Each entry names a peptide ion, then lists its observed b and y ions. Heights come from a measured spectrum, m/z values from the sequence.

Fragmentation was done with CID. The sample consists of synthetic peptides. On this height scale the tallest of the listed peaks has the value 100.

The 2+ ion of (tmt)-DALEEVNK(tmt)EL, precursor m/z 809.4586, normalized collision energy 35
<peaks>
mass=345.197 | height=18 | ion=b1
mass=416.234 | height=17 | ion=b2
mass=529.318 | height=19 | ion=b3
mass=601.845 | height=1 | ion=y8^2
mass=618.402 | height=10 | ion=y3
mass=637.364 | height=3 | ion=y9^2
mass=658.361 | height=33 | ion=b4
mass=679.390 | height=39 | ion=b8^2
mass=732.445 | height=26 | ion=y4
mass=743.911 | height=100 | ion=b9^2
mass=787.404 | height=34 | ion=b5
mass=831.514 | height=26 | ion=y5
mass=886.472 | height=17 | ion=b6
mass=960.556 | height=20 | ion=y6
mass=1000.515 | height=9 | ion=b7
mass=1089.599 | height=24 | ion=y7
mass=1202.683 | height=12 | ion=y8
mass=1273.720 | height=18 | ion=y9
</peaks>

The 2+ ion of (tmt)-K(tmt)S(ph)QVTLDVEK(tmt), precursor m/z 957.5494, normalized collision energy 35
<peaks>
mass=376.276 | height=33 | ion=y1
mass=505.318 | height=12 | ion=y2
mass=516.811 | height=8 | ion=y7^2
mass=587.428 | height=33 | ion=b1
mass=598.346 | height=2 | ion=b6^2
mass=604.387 | height=100 | ion=y3
mass=655.860 | height=4 | ion=b7^2
mass=705.394 | height=2 | ion=b8^2
mass=719.414 | height=20 | ion=y4
mass=754.426 | height=1 | ion=b2
mass=769.915 | height=37 | ion=b9^2
mass=832.498 | height=20 | ion=y5
mass=882.485 | height=35 | ion=b3
mass=933.545 | height=22 | ion=y6
mass=981.553 | height=8 | ion=b4
mass=1032.614 | height=11 | ion=y7
mass=1160.672 | height=17 | ion=y8
mass=1195.685 | height=11 | ion=b6
mass=1310.712 | height=42 | ion=b7
mass=1327.671 | height=5 | ion=y9
mass=1409.781 | height=5 | ion=b8
mass=1538.823 | height=10 | ion=b9
</peaks>

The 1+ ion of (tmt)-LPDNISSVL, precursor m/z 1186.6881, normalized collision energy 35
<peaks>
mass=343.254 | height=3 | ion=b1
mass=440.307 | height=3 | ion=b2
mass=555.334 | height=27 | ion=b3
mass=669.377 | height=6 | ion=b4
mass=782.461 | height=9 | ion=b5
mass=844.441 | height=28 | ion=y8
mass=869.493 | height=6 | ion=b6
mass=956.525 | height=17 | ion=b7
mass=1055.593 | height=100 | ion=b8
</peaks>

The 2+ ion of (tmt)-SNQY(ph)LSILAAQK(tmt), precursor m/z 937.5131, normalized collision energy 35
<peaks>
mass=317.202 | height=10 | ion=b1
mass=376.276 | height=51 | ion=y1
mass=431.245 | height=16 | ion=b2
mass=504.334 | height=41 | ion=y2
mass=559.304 | height=20 | ion=b3
mass=575.371 | height=77 | ion=y3
mass=646.409 | height=97 | ion=y4
mass=722.394 | height=9 | ion=y10^2
mass=759.493 | height=100 | ion=y5
mass=779.416 | height=1 | ion=y11^2
mass=802.333 | height=27 | ion=b4
mass=872.577 | height=30 | ion=y6
mass=915.417 | height=50 | ion=b5
mass=959.609 | height=50 | ion=y7
mass=1002.450 | height=16 | ion=b6
mass=1072.693 | height=36 | ion=y8
mass=1115.534 | height=34 | ion=b7
mass=1228.618 | height=74 | ion=b8
mass=1299.655 | height=54 | ion=b9
mass=1315.722 | height=14 | ion=y9
mass=1370.692 | height=27 | ion=b10
mass=1443.781 | height=2 | ion=y10
mass=1498.750 | height=32 | ion=b11
mass=1557.824 | height=12 | ion=y11
</peaks>

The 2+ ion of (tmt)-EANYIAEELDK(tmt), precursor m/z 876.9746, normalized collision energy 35
<peaks>
mass=359.213 | height=19 | ion=b1
mass=376.276 | height=77 | ion=y1
mass=430.250 | height=12 | ion=b2
mass=491.303 | height=13 | ion=y2
mass=544.293 | height=33 | ion=b3
mass=604.387 | height=26 | ion=y3
mass=707.356 | height=62 | ion=b4
mass=733.429 | height=32 | ion=y4
mass=820.440 | height=64 | ion=b5
mass=862.472 | height=20 | ion=y5
mass=891.477 | height=24 | ion=b6
mass=933.509 | height=75 | ion=y6
mass=1020.520 | height=37 | ion=b7
mass=1046.593 | height=41 | ion=y7
mass=1149.562 | height=36 | ion=b8
mass=1209.656 | height=21 | ion=y8
mass=1262.647 | height=17 | ion=b9
mass=1323.699 | height=19 | ion=y9
mass=1377.674 | height=100 | ion=b10
mass=1394.736 | height=23 | ion=y10
</peaks>

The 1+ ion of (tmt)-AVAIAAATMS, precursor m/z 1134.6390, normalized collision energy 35
<peaks>
mass=400.276 | height=16 | ion=b2
mass=471.313 | height=40 | ion=b3
mass=584.397 | height=55 | ion=b4
mass=655.434 | height=70 | ion=b5
mass=726.471 | height=86 | ion=b6
mass=797.508 | height=100 | ion=b7
mass=898.556 | height=84 | ion=b8
mass=1029.596 | height=11 | ion=b9
</peaks>

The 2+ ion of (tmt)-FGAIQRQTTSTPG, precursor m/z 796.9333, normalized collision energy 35
<peaks>
mass=274.140 | height=1 | ion=y3
mass=377.239 | height=5 | ion=b1
mass=434.260 | height=3 | ion=b2
mass=451.774 | height=3 | ion=b6^2
mass=505.297 | height=7 | ion=b3
mass=515.803 | height=2 | ion=b7^2
mass=544.788 | height=1 | ion=y10^2
mass=566.327 | height=3 | ion=b8^2
mass=608.818 | height=3 | ion=y12^2
mass=616.851 | height=8 | ion=b9^2
mass=618.381 | height=8 | ion=b4
mass=660.367 | height=24 | ion=b10^2
mass=710.891 | height=100 | ion=b11^2
mass=746.440 | height=7 | ion=b5
mass=759.417 | height=3 | ion=b12^2
mass=847.427 | height=4 | ion=y8
mass=902.541 | height=2 | ion=b6
mass=975.485 | height=4 | ion=y9
mass=1030.599 | height=2 | ion=b7
mass=1088.569 | height=5 | ion=y10
mass=1131.647 | height=2 | ion=b8
mass=1159.607 | height=2 | ion=y11
mass=1216.628 | height=10 | ion=y12
mass=1232.695 | height=2 | ion=b9
mass=1319.727 | height=3 | ion=b10
mass=1420.775 | height=10 | ion=b11
</peaks>

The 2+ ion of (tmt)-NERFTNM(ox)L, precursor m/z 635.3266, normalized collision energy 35
<peaks>
mass=279.137 | height=4 | ion=y2
mass=344.213 | height=12 | ion=b1
mass=388.716 | height=3 | ion=b4^2
mass=393.180 | height=4 | ion=y3
mass=399.202 | height=1 | ion=y6^2
mass=439.240 | height=7 | ion=b5^2
mass=473.256 | height=53 | ion=b2
mass=494.228 | height=4 | ion=y4
mass=496.262 | height=57 | ion=b6^2
mass=569.779 | height=100 | ion=b7^2
mass=629.357 | height=8 | ion=b3
mass=641.296 | height=1 | ion=y5
mass=776.425 | height=10 | ion=b4
mass=797.397 | height=38 | ion=y6
mass=877.473 | height=10 | ion=b5
mass=926.440 | height=14 | ion=y7
mass=991.516 | height=11 | ion=b6
</peaks>

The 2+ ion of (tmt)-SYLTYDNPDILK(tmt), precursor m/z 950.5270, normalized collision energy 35
<peaks>
mass=317.202 | height=6 | ion=b1
mass=376.276 | height=24 | ion=y1
mass=480.266 | height=17 | ion=b2
mass=489.360 | height=17 | ion=y2
mass=593.350 | height=26 | ion=b3
mass=602.444 | height=53 | ion=y3
mass=603.832 | height=8 | ion=y8^2
mass=694.397 | height=20 | ion=b4
mass=717.471 | height=7 | ion=y4
mass=792.430 | height=2 | ion=y11^2
mass=814.524 | height=44 | ion=y5
mass=857.461 | height=13 | ion=b5
mass=928.567 | height=90 | ion=y6
mass=972.488 | height=100 | ion=b6
mass=1043.593 | height=22 | ion=y7
mass=1086.531 | height=31 | ion=b7
mass=1183.583 | height=2 | ion=b8
mass=1206.657 | height=20 | ion=y8
mass=1298.610 | height=44 | ion=b9
mass=1307.704 | height=27 | ion=y9
mass=1411.694 | height=10 | ion=b10
mass=1420.788 | height=11 | ion=y10
mass=1524.778 | height=16 | ion=b11
mass=1583.852 | height=7 | ion=y11
</peaks>